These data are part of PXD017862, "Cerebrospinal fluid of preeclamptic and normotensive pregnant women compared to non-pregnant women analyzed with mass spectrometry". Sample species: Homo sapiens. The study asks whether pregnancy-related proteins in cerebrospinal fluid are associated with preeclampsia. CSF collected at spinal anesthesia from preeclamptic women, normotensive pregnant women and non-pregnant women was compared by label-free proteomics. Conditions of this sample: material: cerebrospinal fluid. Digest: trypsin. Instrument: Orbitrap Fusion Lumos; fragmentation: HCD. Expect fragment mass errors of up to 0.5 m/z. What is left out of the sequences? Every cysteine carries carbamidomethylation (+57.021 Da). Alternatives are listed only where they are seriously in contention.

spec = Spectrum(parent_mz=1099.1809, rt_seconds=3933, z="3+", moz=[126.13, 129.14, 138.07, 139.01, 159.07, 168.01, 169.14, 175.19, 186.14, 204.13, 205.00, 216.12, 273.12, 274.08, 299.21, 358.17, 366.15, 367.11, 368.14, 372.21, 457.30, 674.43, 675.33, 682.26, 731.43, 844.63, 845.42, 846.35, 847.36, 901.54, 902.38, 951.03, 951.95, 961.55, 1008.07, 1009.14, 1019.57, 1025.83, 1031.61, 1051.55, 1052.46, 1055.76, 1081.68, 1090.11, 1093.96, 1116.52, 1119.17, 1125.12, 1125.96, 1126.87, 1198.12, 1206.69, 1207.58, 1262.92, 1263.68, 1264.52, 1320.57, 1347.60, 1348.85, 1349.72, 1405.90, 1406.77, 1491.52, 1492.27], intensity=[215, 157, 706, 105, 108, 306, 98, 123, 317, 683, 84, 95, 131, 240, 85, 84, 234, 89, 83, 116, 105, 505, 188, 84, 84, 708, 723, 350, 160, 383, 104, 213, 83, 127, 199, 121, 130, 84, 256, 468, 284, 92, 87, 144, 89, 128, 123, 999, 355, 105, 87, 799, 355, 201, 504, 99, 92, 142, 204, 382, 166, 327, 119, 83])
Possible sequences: unknown